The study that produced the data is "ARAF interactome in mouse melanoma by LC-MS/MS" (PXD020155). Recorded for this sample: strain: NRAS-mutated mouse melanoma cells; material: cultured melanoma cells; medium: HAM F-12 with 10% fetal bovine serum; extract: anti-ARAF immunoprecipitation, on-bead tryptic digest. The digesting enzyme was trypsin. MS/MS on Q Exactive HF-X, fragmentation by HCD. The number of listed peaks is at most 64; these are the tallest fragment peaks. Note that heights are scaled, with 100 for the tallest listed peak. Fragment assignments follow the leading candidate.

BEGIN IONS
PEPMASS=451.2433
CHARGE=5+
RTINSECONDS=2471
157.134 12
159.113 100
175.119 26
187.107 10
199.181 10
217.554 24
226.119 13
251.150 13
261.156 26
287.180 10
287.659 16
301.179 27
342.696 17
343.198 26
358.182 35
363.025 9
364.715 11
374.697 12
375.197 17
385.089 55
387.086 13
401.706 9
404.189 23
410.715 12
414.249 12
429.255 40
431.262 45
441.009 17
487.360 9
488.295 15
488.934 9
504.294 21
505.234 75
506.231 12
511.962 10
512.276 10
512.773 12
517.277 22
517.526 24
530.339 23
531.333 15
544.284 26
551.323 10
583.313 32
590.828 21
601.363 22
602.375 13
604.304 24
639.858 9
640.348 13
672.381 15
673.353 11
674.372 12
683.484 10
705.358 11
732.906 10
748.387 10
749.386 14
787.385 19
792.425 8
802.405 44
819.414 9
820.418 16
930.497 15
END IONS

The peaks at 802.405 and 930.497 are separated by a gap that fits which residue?
Peak-to-peak difference 128.092; matches lysine (K), residue mass 128.095.

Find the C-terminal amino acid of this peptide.
Residue: arginine (R).

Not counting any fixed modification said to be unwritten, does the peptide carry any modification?
No, there is none to report.

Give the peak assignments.
175.12 -> y1+ +R, 404.19 -> y3+ +ND, 505.23 -> y4+ +T, 604.30 -> y5+ +V, 705.36 -> y6+ +T, 802.41 -> y7+ +P, 401.71 -> y7++, 930.50 -> y8+ +K, 590.83 -> y10++ +HL, 732.91 -> y13++ +ANV, 488.93 -> y13+++, 187.11 -> b2+ +SV, 544.28 -> b5+ +SRN, 159.11 -> a2+, 358.18 -> int SRN

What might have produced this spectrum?
SVSRNPFANVHLKPTVTNDR, 99%

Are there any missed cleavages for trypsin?
Missed cleavages: 1; C-terminal to R4.

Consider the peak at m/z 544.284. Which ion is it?
The signal at m/z 544.284 is annotated b5+: the first 5 residues (SVSRN), charge 1+.